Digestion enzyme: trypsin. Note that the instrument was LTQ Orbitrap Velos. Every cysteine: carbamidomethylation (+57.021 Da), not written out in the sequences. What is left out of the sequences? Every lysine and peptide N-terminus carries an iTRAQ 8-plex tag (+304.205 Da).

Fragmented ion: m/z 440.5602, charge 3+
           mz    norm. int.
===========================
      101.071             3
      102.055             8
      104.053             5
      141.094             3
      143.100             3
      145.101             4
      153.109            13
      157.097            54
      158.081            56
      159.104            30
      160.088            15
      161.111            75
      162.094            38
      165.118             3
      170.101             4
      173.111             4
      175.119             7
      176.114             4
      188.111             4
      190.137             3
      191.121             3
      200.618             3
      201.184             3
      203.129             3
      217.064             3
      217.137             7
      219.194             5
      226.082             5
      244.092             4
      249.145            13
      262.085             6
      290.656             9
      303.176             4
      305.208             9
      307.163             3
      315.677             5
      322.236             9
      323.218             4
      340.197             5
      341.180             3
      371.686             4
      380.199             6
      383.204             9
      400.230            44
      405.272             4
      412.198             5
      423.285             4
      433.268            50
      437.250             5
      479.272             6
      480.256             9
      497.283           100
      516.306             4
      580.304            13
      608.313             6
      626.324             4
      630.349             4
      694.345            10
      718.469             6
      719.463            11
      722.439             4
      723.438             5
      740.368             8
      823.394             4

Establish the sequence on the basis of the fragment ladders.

Precursor: m/z 440.5602; charge: 3+; neutral mass: 1318.659 Da.

The y ions, taken from the C-terminus, build up from water plus a proton (19.018):
y1 175.119: +156.101 = R
y? 303.176: +128.057 = a gap consistent with Q, or A + G
y? 400.230: +97.054 = P
y? 497.283: +97.053 = P
y? 626.324: +129.041 = E
y? 740.368: +114.044 = N
Last y -> MH+ (whole peptide): 579.30 = a gap consistent with M(+15.99) + Q, after taking off the terminal +304.21

b series, N-terminal end first, starting from the mass of a proton (1.007):
b1 433.268: +432.261 = Q with the terminal +304.21
b2 580.304: +147.036 = M(+15.99)
b3 694.345: +114.041 = N
b4 823.394: +129.049 = E

Combined: QM(+15.99)NEPP{128.057}R. These steps give only the mass of each gap.

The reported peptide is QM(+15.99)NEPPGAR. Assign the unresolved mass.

GA weighs 128.059, for the gap of 128.057.
Total: 1318.661 Da calculated, 1318.659 Da from the precursor.

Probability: 0.99
Ion assignments: {"101.071": "Q immonium", "102.055": "E immonium", "104.053": "M immonium", "175.119": "y1", "200.618": "y4^2", "249.145": "y5^2", "303.176": "y3", "383.204": "y4-NH3", "400.230": "y4", "405.272": "a1", "433.268": "b1", "480.256": "y5-NH3", "497.283": "y5", "516.306": "b2-CH4SO", "580.304": "b2", "608.313": "y6-H2O", "626.324": "y6", "630.349": "b3-CH4SO", "694.345": "b3", "740.368": "y7", "823.394": "b4"}